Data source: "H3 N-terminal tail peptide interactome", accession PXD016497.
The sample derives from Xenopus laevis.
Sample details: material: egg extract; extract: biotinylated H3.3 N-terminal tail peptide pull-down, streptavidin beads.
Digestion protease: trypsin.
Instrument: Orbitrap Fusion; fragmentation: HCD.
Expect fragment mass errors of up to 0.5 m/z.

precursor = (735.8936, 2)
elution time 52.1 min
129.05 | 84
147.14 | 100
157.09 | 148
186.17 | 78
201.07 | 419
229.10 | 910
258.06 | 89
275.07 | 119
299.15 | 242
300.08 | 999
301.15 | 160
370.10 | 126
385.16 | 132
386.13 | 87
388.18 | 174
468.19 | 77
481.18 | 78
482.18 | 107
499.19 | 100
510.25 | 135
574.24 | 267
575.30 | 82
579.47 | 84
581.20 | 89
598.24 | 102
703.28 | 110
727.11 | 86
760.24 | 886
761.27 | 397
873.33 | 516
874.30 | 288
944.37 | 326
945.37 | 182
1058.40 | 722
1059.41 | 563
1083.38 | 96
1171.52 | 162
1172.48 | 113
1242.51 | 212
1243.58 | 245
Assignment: VEAINALGEGELQK
Match confidence: 99%
Next best: -
Modifications: none
Formula: C63H107N17O23
Calculated mass: 1469.7726 Da
Share of listed intensity explained: 87%
Bond coverage: 11 of 13
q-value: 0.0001
Order not shown by the fragments: V1-E2, G10-E11
Peak annotations:
147.14: y1
275.07: y2
388.18: y3
574.24: y5
703.28: y6
760.24: y7
873.33: y8
944.37: y9
1058.40: y10
1171.52: y11
1242.51: y12
229.10: b2
300.08: b3
598.24: b6
1083.38: b11
129.05: y1-H2O
258.06: y2-NH3
370.10: y3-H2O
510.25: b5-NH3
581.20: b6-NH3
201.07: a2
385.16: a4
499.19: a5 or y4-H2O
727.11: parent-H2O(2+)
575.30: y5 iso1
761.27: y7 iso1
874.30: y8 iso1
945.37: y9 iso1
1059.41: y10 iso1
1172.48: y11 iso1